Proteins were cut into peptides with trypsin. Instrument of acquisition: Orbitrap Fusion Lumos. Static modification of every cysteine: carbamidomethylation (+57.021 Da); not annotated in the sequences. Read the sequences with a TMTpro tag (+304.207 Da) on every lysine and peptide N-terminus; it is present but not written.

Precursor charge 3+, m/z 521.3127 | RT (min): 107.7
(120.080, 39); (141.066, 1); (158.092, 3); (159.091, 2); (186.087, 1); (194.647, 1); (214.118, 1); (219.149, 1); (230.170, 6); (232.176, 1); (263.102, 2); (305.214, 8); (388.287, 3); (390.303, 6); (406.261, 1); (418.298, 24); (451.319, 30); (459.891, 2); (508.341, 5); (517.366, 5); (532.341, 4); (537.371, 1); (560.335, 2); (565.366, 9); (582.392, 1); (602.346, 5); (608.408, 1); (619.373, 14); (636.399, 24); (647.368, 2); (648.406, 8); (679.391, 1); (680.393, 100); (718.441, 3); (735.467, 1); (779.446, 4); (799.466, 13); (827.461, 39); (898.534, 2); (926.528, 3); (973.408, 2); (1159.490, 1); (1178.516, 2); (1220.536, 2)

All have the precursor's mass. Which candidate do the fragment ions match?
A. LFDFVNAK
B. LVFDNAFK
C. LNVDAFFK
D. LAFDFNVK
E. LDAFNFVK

Answer: A, LFDFVNAK. Matched b and y fragment ions: 8 for A, 3 for B, 3 for C, 5 for D and 3 for E.

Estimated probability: 99%
What each peak is: 451.319 [y1]; 636.399 [y3]; 735.467 [y4]; 418.298 [b1]; 565.366 [b2]; 680.393 [b3]; 827.461 [b4]; 926.528 [b5]; 619.373 [y3-17]; 718.441 [y4-17]; 390.303 [a1]; 537.371 [a2]; 799.466 [a4]; 898.534 [a5]; 158.092 [internal NA-28]; 186.087 [internal NA]; 214.118 [internal VN]; 263.102 [internal FD]; 120.080 [imm F]; 305.214 [tag ion]